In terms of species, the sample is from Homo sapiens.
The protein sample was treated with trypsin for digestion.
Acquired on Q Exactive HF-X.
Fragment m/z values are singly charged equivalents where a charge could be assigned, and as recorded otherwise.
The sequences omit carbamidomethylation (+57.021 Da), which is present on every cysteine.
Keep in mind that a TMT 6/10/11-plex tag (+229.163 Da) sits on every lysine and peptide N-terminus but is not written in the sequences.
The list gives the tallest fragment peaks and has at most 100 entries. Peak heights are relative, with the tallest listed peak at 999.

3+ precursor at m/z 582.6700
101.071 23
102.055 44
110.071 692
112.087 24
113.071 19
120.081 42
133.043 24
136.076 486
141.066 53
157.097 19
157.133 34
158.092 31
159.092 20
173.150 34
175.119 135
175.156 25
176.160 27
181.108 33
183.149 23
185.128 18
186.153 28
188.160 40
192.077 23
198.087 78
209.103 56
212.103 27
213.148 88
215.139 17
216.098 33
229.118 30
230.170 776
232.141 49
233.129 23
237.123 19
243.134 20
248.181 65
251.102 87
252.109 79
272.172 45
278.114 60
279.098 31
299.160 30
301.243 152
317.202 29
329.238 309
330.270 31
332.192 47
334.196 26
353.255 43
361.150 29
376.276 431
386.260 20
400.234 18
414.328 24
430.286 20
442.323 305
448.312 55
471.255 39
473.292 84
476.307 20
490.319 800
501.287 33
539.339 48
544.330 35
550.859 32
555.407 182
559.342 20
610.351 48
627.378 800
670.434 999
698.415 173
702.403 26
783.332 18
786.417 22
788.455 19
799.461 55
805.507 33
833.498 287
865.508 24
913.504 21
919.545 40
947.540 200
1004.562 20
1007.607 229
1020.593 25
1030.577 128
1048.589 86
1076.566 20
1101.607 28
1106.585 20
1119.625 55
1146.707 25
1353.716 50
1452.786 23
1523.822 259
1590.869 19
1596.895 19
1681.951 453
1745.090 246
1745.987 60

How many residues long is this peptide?
A total of 11 residues.

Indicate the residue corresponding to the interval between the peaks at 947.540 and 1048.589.
The distance between the peaks is 101.049, which fits the residue mass of threonine (T), 101.048.

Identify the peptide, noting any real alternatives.
  VILDYNTAHNK - 0.99

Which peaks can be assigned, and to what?
376.276 y(1)
490.319 y(2)
627.378 y(3)
698.415 y(4)
799.461 y(5)
400.234 y(5)²⁺
913.504 y(6)
1076.566 y(7)
329.238 b(1)
442.323 b(2)
555.407 b(3)
670.434 b(4)
833.498 b(5)
947.540 b(6)
1048.589 b(7)
1119.625 b(8)
473.292 y(2)-NH3
610.351 y(3)-NH3
1030.577 b(7)-H2O
1101.607 b(8)-H2O
301.243 a(1)
414.328 a(2)
805.507 a(5)
919.545 a(6)
1020.593 a(7)
1745.987 p
181.108 int(AH-CO)
198.087 int(NT-H2O)
209.103 int(AH)
216.098 int(NT)
229.118 int(LD)
251.102 int(DY-CO)
252.109 int(HN)
278.114 int(YN)
279.098 int(DY)
110.071 H immonium
136.076 Y immonium
230.170 tag ion

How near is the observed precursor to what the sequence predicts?
Since the calculated m/z is 582.6699, the error works out to +0.2 ppm.

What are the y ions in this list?
y1, y2, y3, y4, y5, y6 and y7.